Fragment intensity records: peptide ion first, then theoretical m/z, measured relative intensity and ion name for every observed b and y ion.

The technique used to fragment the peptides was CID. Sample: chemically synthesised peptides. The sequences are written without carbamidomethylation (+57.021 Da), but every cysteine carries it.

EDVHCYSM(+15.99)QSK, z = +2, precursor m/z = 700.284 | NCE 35
578.250,1000 [y9++]
919.365,917 [y7]
759.334,599 [y6]
528.716,556 [y8++]
596.271,337 [y5]
641.235,246 [b5]
1038.366,218 [b8]
481.204,193 [b4]
1056.424,175 [y8]
1166.424,167 [b9]
509.239,150 [y4]
362.203,126 [y3]
344.145,81 [b3]
234.145,72 [y2]
891.330,71 [b7]
519.686,68 [b8++]
245.077,41 [b2]
460.186,38 [y7++]

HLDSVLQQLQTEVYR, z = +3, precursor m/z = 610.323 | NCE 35
517.785,1000 [b9++]
795.400,946 [y6]
518.775,898 [y8++]
667.341,713 [y5]
461.243,685 [b8++]
746.394,646 [b13++]
921.479,507 [b8]
665.362,444 [b6]
827.925,440 [b14++]
338.182,422 [y2]
581.814,419 [b10++]
566.293,390 [y4]
552.278,360 [b5]
696.859,330 [b12++]
397.214,323 [b7++]
437.251,318 [y3]
333.184,262 [b6++]
793.420,251 [b7]
908.484,247 [y7]
632.338,238 [b11++]
582.804,185 [y9++]
1036.542,143 [y8]
454.745,142 [y7++]
1034.563,110 [b9]
398.203,87 [y6++]
639.346,63 [y10++]
688.880,60 [y11++]
732.396,41 [y12++]
453.209,39 [b4]
334.174,35 [y5++]
1162.621,29 [b10]
366.177,24 [b3]
175.119,24 [y1]
251.150,21 [b2]
1164.601,16 [y9]
846.452,6 [y14++]
227.108,5 [b4++]
276.642,3 [b5++]
1263.669,2 [b11]
1491.780,1 [b13]
219.129,1 [y3++]
283.650,1 [y4++]
1392.712,1 [b12]
1277.685,1 [y10]

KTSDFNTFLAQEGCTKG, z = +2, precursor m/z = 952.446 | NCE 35
850.372,1000 [y8]
1472.684,553 [y13]
1054.520,527 [b9]
1110.525,485 [y10]
963.456,411 [y9]
1125.557,410 [b10]
1211.573,358 [y11]
1325.615,333 [y12]
1382.659,329 [b12]
888.399,329 [y16++]
779.335,317 [y7]
522.234,312 [y5]
651.277,276 [y6]
1253.616,260 [b11]
914.930,249 [b16++]
432.209,191 [b4]
1674.743,180 [y15]
941.436,174 [b8]
794.359,165 [y14++]
794.368,165 [b7]
1775.791,134 [y16]
1599.711,122 [b14]
693.320,108 [b6]
1700.758,104 [b15]
579.277,99 [b5]
1439.680,92 [b13]
1587.711,70 [y14]
465.213,67 [y4]
837.875,49 [y15++]
305.182,40 [y3]
800.359,30 [b14++]
720.344,28 [b13++]
663.311,23 [y12++]
691.833,17 [b12++]
606.290,16 [y11++]
471.222,15 [b8++]
627.312,14 [b11++]
317.182,14 [b3]
482.232,14 [y9++]
563.282,13 [b10++]